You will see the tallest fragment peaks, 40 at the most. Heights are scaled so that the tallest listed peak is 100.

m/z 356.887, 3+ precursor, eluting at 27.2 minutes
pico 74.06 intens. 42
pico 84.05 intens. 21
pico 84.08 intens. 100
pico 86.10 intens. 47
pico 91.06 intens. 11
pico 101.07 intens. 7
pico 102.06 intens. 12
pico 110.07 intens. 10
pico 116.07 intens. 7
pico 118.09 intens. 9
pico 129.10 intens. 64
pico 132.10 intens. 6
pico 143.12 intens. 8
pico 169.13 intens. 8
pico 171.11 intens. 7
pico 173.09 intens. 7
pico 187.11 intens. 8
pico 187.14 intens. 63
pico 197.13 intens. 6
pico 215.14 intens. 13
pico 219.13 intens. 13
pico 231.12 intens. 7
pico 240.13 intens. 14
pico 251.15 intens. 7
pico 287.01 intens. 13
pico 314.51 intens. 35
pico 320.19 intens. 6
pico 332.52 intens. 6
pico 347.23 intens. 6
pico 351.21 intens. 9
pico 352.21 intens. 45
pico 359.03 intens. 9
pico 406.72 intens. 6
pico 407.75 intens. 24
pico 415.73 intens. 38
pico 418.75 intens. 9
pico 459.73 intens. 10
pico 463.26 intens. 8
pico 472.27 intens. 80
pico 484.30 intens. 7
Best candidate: TLEKHLKTV (75%) / TLKEHIKSL (20%)
Another sequence also explains some of the peaks.
Explained peaks, assuming the first: 118.09 y1 | 219.13 y2 | 347.23 y3 | 484.30 y8 2+ | 215.14 b2 | 418.75 y7-H2O 2+ | 197.13 b2-H2O | 74.06 a1 | 187.14 a2 | 351.21 prec-NH3 3+ | 84.05 immonium E-H2O | 84.08 immonium K-NH3 | 86.10 immonium L/I | 102.06 immonium E | 110.07 immonium H

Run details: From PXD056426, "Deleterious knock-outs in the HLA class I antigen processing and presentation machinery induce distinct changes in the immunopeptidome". The origin of the sample is Homo sapiens. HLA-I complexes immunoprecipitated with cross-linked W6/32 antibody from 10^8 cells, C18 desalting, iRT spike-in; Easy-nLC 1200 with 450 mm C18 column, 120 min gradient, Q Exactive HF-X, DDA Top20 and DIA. Conditions of this sample: strain: HAP1; material: cultured cells; extract: HLA class I immunopeptides (W6/32 immunoprecipitation). The samples were not digested with a protease. The spectra were recorded with HCD fragmentation.